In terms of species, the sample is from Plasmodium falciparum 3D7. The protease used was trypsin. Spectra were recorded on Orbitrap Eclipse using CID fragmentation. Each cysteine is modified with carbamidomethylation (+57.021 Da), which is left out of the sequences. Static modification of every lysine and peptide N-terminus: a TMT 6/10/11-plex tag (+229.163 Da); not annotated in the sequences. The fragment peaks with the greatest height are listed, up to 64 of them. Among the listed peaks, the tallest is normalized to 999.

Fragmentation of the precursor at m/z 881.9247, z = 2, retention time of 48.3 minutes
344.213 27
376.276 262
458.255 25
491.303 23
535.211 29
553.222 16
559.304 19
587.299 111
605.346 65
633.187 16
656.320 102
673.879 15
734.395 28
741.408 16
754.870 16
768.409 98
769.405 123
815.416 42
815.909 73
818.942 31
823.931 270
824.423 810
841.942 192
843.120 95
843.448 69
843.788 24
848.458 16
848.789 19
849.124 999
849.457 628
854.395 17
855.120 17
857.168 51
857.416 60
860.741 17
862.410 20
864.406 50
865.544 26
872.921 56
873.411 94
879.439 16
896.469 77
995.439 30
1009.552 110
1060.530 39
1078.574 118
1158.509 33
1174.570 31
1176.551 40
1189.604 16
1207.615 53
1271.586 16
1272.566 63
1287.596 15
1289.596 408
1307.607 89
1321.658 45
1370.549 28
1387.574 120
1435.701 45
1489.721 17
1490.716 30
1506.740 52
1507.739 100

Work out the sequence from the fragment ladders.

Precursor (2+) at m/z 881.9247: neutral mass 1761.835 Da.

The y series goes from the C-terminus, and its starting value is water plus a proton (19.018):
y1 376.276: +357.258 = K(+229.16)
y2 491.303: +115.027 = D
y3 605.346: +114.043 = N
y4 768.409: +163.063 = Y
y5 896.469: +128.060 = Q
y6 1009.552: +113.083 = L/I
y7 1176.551: +166.999 = S(+79.97)
From the end of the y ladder to the whole peptide (MH+): 586.29 = an unassigned stretch

Beginning at a proton (1.007), read the b ions from the N-terminus:
b1 344.213: +343.206 = N with the terminal +229.16
b2 458.255: +114.042 = N
b3 587.299: +129.044 = E
b(n) 995.439: +408.140 = an unassigned stretch
b(n) 1158.509: +163.070 = Y
b(n) 1387.574: +229.065 = a mass that would fit D + N
MH+ minus water minus the last b ion: 357.26 = K(+229.16)

Result: NNES[+79.9663]IQYNDK, 1761.834 Da (calculated). The steps do not tell L from I, so the letters chosen there are not shown by the ladders.

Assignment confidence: 99%
Assigned peaks: 344.213 is b(1); 376.276 is y(1); 458.255 is b(2); 491.303 is y(2); 559.304 is a(3); 587.299 is b(3); 605.346 is y(3); 656.320 is b(4)-H3PO4; 768.409 is y(4); 769.405 is b(5)-H3PO4; 872.921 is precursor-H2O(2+); 873.411 is precursor-NH3(2+); 879.439 is y(5)-NH3; 896.469 is y(5); 995.439 is b(6); 1009.552 is y(6); 1060.530 is b(7)-H3PO4; 1078.574 is y(7)-H3PO4; 1158.509 is b(7); 1174.570 is b(8)-H3PO4; 1176.551 is y(7); 1207.615 is y(8)-H3PO4; 1289.596 is b(9)-H3PO4; 1321.658 is y(9)-H3PO4; 1370.549 is b(9)-NH3; 1387.574 is b(9)